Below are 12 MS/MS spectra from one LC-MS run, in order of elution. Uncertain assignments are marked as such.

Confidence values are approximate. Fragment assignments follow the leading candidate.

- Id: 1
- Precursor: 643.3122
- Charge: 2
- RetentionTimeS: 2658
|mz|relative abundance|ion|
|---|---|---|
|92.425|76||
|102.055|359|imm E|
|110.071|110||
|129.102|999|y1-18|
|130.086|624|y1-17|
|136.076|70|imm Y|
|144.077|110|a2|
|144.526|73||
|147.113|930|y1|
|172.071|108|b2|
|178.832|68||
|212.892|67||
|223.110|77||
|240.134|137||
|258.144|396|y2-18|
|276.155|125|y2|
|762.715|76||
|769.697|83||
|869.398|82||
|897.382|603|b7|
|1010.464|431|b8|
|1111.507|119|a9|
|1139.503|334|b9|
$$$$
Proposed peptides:
#1 (cam)-GGNYRYELEK	outside chance, 35%
Precursor neutral mass: 1284.610 Da

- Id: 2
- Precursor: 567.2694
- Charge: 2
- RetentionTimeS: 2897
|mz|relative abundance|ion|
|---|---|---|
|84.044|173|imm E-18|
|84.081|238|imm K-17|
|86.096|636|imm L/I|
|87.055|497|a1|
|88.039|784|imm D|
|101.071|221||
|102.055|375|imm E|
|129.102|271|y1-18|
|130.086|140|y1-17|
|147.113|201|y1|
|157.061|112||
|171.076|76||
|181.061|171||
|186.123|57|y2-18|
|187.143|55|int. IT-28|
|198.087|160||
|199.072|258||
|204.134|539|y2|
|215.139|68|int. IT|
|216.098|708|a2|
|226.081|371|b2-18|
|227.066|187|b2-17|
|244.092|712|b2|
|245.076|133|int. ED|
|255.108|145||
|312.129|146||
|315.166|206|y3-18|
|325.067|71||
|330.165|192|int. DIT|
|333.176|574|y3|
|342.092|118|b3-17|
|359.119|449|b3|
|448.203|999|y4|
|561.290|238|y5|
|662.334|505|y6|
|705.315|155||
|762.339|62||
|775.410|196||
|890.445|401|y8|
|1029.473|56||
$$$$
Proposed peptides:
#1 NEDITIN(deam)EGK	secure, 99%
Modified residues: deamidation on N7
Precursor mass error: -0.5 ppm
Bonds covered: 8 of 9
Precursor neutral mass: 1132.524 Da

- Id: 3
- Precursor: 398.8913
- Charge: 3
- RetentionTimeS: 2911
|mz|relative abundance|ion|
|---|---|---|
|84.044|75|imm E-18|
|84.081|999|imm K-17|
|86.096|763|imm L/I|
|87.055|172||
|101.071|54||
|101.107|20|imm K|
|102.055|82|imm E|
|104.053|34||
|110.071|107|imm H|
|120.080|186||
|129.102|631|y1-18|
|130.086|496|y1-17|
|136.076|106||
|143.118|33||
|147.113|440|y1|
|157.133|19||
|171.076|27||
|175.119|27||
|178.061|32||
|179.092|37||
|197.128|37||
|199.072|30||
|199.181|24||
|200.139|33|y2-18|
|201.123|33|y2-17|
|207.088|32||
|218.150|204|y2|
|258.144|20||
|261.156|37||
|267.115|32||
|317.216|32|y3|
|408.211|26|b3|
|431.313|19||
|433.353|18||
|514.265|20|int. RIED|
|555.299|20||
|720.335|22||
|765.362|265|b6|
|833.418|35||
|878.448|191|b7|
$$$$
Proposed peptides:
#1 GH(cam)RIEDLVAK	outside chance, 35%
#2 (cam)-GHRIEDLVAK	outside chance, 25%
Precursor neutral mass: 1193.652 Da

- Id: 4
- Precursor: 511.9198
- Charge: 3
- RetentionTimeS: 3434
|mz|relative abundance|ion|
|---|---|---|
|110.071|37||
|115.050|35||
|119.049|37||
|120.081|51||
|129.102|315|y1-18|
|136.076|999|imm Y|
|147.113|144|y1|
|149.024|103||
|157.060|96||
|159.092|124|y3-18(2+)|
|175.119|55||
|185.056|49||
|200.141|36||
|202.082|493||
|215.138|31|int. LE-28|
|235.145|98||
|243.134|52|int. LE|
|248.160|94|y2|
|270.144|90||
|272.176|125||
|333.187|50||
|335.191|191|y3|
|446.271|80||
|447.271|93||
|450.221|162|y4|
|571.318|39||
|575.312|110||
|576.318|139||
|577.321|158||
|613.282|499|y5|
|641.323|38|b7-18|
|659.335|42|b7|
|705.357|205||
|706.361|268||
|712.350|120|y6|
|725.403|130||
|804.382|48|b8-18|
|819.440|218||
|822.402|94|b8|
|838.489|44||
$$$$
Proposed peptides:
#1 GKLESGSYVYN(deam)STK	secure, 99%
Modified residues: deamidation on N11
Precursor mass error: +1.1 ppm
Bonds covered: 7 of 13
Precursor neutral mass: 1532.738 Da

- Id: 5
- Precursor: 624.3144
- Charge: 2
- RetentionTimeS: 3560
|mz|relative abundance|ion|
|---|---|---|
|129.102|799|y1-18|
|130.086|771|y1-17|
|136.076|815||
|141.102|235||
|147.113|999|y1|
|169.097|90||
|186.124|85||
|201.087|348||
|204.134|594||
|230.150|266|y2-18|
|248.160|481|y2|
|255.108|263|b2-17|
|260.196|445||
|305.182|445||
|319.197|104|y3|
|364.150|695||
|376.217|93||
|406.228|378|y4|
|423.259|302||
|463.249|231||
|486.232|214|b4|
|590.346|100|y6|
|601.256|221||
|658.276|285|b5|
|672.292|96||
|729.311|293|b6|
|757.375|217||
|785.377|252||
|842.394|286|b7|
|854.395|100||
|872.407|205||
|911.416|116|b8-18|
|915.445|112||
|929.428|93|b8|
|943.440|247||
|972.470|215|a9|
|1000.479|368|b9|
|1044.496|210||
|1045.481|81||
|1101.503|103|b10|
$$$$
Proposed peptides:
#1 DRVDD(cam)ALSATK	favoured, 70%
#2 DRVD(cam)DALSATK	outside chance, 5%
Precursor neutral mass: 1246.614 Da

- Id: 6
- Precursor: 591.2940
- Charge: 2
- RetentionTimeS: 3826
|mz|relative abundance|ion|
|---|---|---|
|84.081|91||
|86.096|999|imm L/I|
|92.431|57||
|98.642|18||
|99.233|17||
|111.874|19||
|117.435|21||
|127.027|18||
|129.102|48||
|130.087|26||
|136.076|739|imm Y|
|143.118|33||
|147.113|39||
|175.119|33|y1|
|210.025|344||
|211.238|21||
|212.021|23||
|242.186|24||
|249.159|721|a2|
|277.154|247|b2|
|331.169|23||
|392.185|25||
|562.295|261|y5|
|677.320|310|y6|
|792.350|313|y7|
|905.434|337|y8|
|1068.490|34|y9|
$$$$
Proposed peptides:
#1 IYLDN(deam)NATTR	secure, 98%
Modified residues: deamidation on N5
Precursor mass error: +0.9 ppm
Bonds covered: 6 of 9
Precursor neutral mass: 1180.573 Da

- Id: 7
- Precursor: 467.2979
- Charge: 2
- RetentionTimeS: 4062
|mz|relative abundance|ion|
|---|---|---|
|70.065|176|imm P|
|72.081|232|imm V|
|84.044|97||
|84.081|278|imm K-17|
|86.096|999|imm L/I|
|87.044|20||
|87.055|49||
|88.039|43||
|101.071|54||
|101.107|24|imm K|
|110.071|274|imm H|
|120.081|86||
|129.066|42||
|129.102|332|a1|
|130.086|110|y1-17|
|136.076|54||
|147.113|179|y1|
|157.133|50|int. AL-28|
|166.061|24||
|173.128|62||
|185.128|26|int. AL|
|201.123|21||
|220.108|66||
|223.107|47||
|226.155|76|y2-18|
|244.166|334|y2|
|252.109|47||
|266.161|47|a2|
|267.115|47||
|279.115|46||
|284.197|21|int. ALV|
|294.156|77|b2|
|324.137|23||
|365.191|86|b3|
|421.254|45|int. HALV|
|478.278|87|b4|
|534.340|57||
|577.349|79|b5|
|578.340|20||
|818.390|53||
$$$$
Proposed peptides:
#1 (cam)-VHALVIPK	uncertain, 60%
#2 VH(cam)ALVIPK	outside chance, 15%
Precursor neutral mass: 932.581 Da

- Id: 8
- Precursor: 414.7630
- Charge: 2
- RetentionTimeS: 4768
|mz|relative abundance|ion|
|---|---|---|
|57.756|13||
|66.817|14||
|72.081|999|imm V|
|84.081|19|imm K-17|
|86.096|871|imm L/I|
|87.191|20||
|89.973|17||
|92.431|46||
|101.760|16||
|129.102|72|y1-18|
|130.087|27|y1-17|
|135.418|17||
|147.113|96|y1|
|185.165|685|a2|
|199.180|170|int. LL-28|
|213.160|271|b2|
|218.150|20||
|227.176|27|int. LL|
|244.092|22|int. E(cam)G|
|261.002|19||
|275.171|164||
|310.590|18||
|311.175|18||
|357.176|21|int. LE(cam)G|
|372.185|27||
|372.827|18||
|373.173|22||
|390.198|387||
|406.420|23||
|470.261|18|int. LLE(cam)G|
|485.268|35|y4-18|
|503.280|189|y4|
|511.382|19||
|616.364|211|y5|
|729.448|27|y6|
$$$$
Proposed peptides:
#1 VLLE(cam)GLK	uncertain, 40%
#2 VLIE(cam)GLK	outside chance, 15%
#3 VIIE(cam)GLK	outside chance, 15%
Precursor neutral mass: 827.511 Da

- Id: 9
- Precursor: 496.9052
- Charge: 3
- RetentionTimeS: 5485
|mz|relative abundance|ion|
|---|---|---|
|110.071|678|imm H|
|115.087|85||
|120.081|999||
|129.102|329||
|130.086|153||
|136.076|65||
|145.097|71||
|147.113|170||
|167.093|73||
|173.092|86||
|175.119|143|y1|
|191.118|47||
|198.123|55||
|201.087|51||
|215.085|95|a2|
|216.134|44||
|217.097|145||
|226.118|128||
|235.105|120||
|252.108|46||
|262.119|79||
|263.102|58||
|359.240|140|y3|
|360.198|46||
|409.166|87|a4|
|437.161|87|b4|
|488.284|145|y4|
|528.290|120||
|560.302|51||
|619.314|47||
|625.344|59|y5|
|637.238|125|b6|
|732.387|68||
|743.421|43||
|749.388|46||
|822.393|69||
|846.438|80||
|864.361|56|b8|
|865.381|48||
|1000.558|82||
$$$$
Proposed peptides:
#1 C(pyrocam)VGHAEINHEALR	uncertain, 60%
#2 C(pyrocam)VGHAEINHEAIR	outside chance, 10%
Precursor neutral mass: 1487.694 Da

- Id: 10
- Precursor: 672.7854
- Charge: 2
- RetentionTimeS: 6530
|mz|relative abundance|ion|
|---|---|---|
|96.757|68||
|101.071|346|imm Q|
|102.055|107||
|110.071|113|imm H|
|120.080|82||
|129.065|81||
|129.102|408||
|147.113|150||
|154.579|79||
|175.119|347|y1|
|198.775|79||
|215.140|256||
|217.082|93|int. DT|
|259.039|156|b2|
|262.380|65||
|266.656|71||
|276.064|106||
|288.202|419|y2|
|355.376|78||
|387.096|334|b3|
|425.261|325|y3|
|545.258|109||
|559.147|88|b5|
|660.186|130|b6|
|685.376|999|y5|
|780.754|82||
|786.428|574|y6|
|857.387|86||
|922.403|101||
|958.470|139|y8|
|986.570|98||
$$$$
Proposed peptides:
#1 C(pyrocam)DQGDTPYHLR	favoured, 75%
Precursor neutral mass: 1343.556 Da

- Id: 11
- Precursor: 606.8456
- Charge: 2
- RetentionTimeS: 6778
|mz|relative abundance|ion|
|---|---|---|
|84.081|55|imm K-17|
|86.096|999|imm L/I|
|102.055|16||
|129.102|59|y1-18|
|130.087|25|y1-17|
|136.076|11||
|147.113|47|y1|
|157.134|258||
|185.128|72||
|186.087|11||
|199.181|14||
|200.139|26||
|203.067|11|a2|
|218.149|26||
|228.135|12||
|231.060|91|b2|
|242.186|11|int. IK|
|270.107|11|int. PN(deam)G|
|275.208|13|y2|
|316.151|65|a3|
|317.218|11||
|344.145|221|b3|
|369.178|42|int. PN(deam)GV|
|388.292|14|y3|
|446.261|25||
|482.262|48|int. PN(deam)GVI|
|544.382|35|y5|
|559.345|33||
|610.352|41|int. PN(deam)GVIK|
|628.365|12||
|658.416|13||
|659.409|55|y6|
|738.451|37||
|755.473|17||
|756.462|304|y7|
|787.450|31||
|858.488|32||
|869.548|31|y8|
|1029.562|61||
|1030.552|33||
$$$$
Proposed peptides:
#1 DDILPN(deam)GVIKK	secure, 99%
Modified residues: deamidation on N6
Precursor mass error: +0.4 ppm
Bonds covered: 8 of 10
Precursor neutral mass: 1211.677 Da

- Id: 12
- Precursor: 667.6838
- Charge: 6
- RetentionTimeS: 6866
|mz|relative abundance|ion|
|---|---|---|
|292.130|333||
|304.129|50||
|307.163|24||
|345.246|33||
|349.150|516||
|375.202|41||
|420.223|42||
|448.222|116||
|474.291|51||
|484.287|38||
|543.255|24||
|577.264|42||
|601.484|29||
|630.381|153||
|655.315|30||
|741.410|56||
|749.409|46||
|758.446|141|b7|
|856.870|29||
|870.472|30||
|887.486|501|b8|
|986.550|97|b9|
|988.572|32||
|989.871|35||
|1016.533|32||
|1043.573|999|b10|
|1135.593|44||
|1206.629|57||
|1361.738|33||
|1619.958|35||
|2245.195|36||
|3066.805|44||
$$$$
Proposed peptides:
#1 GLDFLIVEVGGTVGDMEGM(ox)FYLEAIRQLKLELGNEK with an M+1 precursor	outside chance, 20%
#2 GLDFLIVEVGGTVGDM(ox)EGMFYLEAIRQLKLELGNEK with an M+1 precursor	outside chance, 15%
Precursor neutral mass: 4000.059 Da (M+1 peak)

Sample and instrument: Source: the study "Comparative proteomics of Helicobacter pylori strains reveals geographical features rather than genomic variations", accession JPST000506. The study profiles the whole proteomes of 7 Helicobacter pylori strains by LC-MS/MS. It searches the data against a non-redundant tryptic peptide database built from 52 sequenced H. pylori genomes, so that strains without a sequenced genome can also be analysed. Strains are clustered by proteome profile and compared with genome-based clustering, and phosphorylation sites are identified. Experimental condition: organism: Helicobacter pylori. Proteins were digested with trypsin.